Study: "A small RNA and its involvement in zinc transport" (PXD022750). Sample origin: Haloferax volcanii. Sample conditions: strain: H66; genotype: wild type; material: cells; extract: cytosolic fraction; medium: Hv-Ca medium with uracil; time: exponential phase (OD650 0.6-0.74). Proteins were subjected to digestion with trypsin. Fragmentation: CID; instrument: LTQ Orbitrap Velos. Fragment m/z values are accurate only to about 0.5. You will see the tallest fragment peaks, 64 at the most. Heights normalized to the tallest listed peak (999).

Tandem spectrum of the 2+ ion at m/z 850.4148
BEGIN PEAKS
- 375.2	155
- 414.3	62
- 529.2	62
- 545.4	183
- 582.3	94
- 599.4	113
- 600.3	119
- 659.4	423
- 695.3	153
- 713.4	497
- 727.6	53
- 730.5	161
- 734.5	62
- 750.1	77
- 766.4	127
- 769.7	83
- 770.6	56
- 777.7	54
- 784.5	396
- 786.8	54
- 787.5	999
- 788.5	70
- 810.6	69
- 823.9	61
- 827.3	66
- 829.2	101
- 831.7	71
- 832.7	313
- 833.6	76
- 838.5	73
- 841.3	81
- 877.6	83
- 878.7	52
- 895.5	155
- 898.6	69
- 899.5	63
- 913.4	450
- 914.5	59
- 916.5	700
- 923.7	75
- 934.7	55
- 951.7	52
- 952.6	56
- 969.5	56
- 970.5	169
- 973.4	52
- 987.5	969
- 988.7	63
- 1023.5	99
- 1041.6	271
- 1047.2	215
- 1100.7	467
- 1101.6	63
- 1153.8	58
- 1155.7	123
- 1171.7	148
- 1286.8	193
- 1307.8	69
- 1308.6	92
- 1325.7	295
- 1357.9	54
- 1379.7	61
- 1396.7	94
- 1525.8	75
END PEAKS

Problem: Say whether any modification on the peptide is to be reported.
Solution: No reportable modification.

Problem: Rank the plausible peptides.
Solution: GGDLADALAEGANGLAER
Probability correct: 0.99

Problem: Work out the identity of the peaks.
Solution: 375.2 -> y3, 545.4 -> y5, 659.4 -> y6, 730.5 -> y7, 787.5 -> y8, 916.5 -> y9, 987.5 -> y10, 1100.7 -> y11, 1171.7 -> y12, 1286.8 -> y13, 1357.9 -> y14, 414.3 -> b5, 529.2 -> b6, 600.3 -> b7, 713.4 -> b8, 784.5 -> b9, 913.4 -> b10, 970.5 -> b11, 1041.6 -> b12, 1155.7 -> b13, 1325.7 -> b15, 1396.7 -> b16, 1525.8 -> b17, 898.6 -> y9-H2O, 969.5 -> y10-H2O, 1153.8 -> y12-H2O, 582.3 -> b7-H2O, 695.3 -> b8-H2O, 766.4 -> b9-H2O, 895.5 -> b10-H2O, 952.6 -> b11-H2O, 1023.5 -> b12-H2O, 1307.8 -> b15-H2O, 1308.6 -> b15-NH3, 1379.7 -> b16-NH3, 841.3 -> p-H2O++, 788.5 -> y8 13C, 914.5 -> b10 13C, 988.7 -> y10 13C, 1101.6 -> y11 13C

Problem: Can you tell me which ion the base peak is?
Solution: You are looking at y8 at m/z 787.5, which corresponds to the last 8 residues (GANGLAER), charge 1+.